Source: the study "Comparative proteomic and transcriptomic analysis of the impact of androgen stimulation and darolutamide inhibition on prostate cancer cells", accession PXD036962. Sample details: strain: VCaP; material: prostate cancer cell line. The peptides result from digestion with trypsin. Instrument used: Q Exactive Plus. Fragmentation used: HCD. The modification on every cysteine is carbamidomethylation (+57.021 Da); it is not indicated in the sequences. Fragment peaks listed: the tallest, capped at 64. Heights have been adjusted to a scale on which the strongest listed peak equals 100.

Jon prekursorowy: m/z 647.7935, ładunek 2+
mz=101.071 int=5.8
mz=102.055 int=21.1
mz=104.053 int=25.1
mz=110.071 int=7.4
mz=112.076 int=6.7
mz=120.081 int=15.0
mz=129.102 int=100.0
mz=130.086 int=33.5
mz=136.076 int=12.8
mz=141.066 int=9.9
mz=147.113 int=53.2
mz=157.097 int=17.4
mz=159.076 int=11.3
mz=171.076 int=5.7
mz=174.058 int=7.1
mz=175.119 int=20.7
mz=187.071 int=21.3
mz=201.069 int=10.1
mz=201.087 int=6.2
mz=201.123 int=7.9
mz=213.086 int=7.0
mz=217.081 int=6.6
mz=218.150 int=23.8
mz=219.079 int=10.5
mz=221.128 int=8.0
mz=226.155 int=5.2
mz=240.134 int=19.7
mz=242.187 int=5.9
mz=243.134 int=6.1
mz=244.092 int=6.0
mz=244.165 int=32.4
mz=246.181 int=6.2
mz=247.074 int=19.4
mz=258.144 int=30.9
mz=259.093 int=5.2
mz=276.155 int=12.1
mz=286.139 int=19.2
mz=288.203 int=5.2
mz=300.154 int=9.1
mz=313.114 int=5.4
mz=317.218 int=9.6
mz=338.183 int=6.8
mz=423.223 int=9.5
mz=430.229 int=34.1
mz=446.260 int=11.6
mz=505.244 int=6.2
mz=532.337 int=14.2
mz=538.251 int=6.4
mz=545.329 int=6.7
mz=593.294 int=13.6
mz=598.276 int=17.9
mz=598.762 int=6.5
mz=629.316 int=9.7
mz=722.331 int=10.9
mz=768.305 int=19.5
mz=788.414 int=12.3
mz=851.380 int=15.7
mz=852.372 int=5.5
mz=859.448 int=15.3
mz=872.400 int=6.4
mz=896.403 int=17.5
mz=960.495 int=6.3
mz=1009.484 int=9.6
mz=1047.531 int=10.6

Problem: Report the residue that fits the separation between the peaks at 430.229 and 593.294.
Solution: Delta = 163.065; match: tyrosine (Y) (residue mass 163.063).

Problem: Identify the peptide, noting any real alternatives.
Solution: GESGLEEYPDAK, firm, 99%

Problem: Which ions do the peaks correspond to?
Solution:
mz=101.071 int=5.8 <?>
mz=102.055 int=21.1 <imm. E>
mz=104.053 int=25.1 <?>
mz=110.071 int=7.4 <?>
mz=112.076 int=6.7 <?>
mz=120.081 int=15.0 <?>
mz=129.102 int=100.0 <y1-H2O>
mz=130.086 int=33.5 <y1-NH3>
mz=136.076 int=12.8 <imm. Y>
mz=141.066 int=9.9 <?>
mz=147.113 int=53.2 <y1>
mz=157.097 int=17.4 <?>
mz=159.076 int=11.3 <a2>
mz=171.076 int=5.7 <?>
mz=174.058 int=7.1 <?>
mz=175.119 int=20.7 <?>
mz=187.071 int=21.3 <b2>
mz=201.069 int=10.1 <?>
mz=201.087 int=6.2 <?>
mz=201.123 int=7.9 <y2-NH3>
mz=213.086 int=7.0 <?>
mz=217.081 int=6.6 <?>
mz=218.150 int=23.8 <y2>
mz=219.079 int=10.5 <?>
mz=221.128 int=8.0 <?>
mz=226.155 int=5.2 <?>
mz=240.134 int=19.7 <internal-SGL-H2O>
mz=242.187 int=5.9 <?>
mz=243.134 int=6.1 <?>
mz=244.092 int=6.0 <?>
mz=244.165 int=32.4 <?>
mz=246.181 int=6.2 <?>
mz=247.074 int=19.4 <?>
mz=258.144 int=30.9 <internal-SGL>
mz=259.093 int=5.2 <?>
mz=276.155 int=12.1 <?>
mz=286.139 int=19.2 <?>
mz=288.203 int=5.2 <?>
mz=300.154 int=9.1 <internal-GLE>
mz=313.114 int=5.4 <b4-H2O>
mz=317.218 int=9.6 <?>
mz=338.183 int=6.8 <?>
mz=423.223 int=9.5 <?>
mz=430.229 int=34.1 <y4>
mz=446.260 int=11.6 <?>
mz=505.244 int=6.2 <?>
mz=532.337 int=14.2 <?>
mz=538.251 int=6.4 <?>
mz=545.329 int=6.7 <?>
mz=593.294 int=13.6 <y5>
mz=598.276 int=17.9 <?>
mz=598.762 int=6.5 <?>
mz=629.316 int=9.7 <?>
mz=722.331 int=10.9 <y6>
mz=768.305 int=19.5 <?>
mz=788.414 int=12.3 <?>
mz=851.380 int=15.7 <y7>
mz=852.372 int=5.5 <?>
mz=859.448 int=15.3 <?>
mz=872.400 int=6.4 <?>
mz=896.403 int=17.5 <?>
mz=960.495 int=6.3 <?>
mz=1009.484 int=9.6 <?>
mz=1047.531 int=10.6 <?>
Likely also present: VGELKDDDFEK (2+), giving 157.10 = b2, 276.16 = y2, 286.14 = b3, 423.22 = y3, 538.25 = y4, 768.31 = y6, 872.40 = b8, 896.40 = y7, 1009.48 = y8